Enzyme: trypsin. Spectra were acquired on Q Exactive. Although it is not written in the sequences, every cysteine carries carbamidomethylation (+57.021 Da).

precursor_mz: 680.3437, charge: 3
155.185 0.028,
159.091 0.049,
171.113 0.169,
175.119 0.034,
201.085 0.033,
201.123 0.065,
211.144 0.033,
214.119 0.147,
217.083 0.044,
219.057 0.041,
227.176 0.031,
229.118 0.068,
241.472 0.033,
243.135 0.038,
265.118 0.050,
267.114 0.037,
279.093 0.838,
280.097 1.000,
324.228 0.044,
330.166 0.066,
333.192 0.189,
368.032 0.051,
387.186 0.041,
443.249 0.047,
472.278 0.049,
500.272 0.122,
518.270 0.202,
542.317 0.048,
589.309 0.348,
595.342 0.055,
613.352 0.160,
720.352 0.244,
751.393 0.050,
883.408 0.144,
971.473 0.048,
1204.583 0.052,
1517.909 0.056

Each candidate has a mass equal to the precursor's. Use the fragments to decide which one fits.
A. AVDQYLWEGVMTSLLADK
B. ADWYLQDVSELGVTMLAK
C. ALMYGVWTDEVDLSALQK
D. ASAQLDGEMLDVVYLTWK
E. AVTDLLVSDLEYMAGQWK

Selected: E, AVTDLLVSDLEYMAGQWK. b and y ions matched: 1 for A, 0 for B, 0 for C, 1 for D and 9 for E.

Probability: 0.99
Peak assignments: W immonium (159.091); b2 (171.113); int. TDL (330.166); y2 (333.192); b4 (387.186); int. TDLL (443.249); a5 (472.278); b5 (500.272); y4 (518.270); y5 (589.309); b6-H2O (595.342); b6 (613.352); y6 (720.352); y7 (883.408)